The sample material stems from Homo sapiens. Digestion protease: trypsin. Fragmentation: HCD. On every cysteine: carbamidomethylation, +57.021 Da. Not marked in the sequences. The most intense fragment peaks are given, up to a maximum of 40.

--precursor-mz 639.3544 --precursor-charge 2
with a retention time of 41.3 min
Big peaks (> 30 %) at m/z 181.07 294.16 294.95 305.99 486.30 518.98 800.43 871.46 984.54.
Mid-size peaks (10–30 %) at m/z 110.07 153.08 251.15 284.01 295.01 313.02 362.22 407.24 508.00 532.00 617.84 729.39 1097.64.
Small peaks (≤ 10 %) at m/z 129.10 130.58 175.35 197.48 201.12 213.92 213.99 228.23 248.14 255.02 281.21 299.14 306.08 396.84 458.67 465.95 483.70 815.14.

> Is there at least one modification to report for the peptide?
Yes; carbamylation on the N-terminus.

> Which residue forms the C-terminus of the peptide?
It is arginine (R).

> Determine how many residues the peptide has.
A total of 12 residues.

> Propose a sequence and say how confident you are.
{"(+43.01)-HLLAAGADPTLR": 0.99}

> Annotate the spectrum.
{"immonium H": 110.07, "a_1": 153.08, "b_1": 181.07, "b_2": 294.16, "b_3": 407.24, "y_4": 486.30, "y_7": 729.39, "y_8": 800.43, "y_9": 871.46, "y_10": 984.54, "y_11": 1097.64}

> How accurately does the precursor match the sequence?
Error in ppm: +4.3 (calculated m/z 639.3517).

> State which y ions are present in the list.
y4, y7, y8, y9, y10 and y11.

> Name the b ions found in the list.
b1, b2 and b3.